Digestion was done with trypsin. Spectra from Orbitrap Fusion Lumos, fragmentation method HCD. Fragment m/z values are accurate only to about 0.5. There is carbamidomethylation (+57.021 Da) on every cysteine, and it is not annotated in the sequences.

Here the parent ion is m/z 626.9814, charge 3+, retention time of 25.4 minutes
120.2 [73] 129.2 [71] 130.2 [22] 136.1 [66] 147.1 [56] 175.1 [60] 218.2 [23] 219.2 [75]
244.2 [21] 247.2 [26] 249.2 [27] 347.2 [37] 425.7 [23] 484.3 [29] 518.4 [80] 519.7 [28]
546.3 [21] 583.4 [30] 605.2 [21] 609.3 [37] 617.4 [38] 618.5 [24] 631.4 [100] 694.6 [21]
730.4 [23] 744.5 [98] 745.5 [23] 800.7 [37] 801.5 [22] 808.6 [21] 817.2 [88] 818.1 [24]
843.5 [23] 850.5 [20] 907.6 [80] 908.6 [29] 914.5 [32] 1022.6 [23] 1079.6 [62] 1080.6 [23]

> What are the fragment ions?
  120.2 imm F
  129.2 y1-18
  147.1 y1
  218.2 y2
  219.2 a2
  247.2 b2
  347.2 y3
  484.3 y4
  583.4 y5
  694.6 y13^2
  744.5 b7
  745.5 b7 isotope
  817.2 y16^2
  850.5 y8
  907.6 y9
  908.6 y9 isotope

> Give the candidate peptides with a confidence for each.
FVASSHDEVGPGIVHEAK (99%)

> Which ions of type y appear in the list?
y1, y2, y3, y4, y5, y8, y9, y13 and y16.

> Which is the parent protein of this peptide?
UspA domain-containing protein (A0A913WZU0), residues 98 to 115.